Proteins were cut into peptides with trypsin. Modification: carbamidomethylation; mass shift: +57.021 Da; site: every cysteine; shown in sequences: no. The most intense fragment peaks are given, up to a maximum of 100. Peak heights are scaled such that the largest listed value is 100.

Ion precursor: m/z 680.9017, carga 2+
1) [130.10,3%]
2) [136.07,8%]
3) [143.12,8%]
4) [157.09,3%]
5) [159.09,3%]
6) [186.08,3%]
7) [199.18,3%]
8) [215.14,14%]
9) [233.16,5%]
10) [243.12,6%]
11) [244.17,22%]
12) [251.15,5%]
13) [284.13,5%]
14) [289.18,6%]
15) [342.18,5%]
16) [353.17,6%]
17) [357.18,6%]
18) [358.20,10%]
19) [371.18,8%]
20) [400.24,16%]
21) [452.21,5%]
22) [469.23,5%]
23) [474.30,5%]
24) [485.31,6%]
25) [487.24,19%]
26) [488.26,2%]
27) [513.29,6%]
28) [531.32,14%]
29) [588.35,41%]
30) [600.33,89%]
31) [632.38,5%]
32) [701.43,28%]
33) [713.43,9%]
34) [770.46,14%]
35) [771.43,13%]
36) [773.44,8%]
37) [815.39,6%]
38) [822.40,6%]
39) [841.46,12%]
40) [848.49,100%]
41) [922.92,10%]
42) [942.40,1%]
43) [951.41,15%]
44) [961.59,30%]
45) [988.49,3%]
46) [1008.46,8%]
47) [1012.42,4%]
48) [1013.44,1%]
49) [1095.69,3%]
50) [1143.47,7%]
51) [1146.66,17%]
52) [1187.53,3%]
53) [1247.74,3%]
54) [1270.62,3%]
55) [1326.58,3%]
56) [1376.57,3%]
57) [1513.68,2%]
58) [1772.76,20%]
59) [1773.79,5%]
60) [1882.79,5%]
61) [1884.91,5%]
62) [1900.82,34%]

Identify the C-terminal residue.
Arginine (R)

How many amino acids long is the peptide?
Residue count: 13.

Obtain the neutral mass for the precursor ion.
It comes to 1359.789 Da, via (m/z − 1.00728) × 2.

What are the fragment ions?
m/z 474.30: y4
m/z 531.32: y5
m/z 588.35: y6
m/z 701.43: y7
m/z 848.49: y8
m/z 961.59: y9
m/z 1146.66: y11
m/z 1247.74: y12
m/z 215.14: b2
m/z 513.29: b5
m/z 773.44: b7
m/z 244.17: a3
m/z 485.31: a5

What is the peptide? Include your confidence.
LTGQIFLGGSIVR (near certain)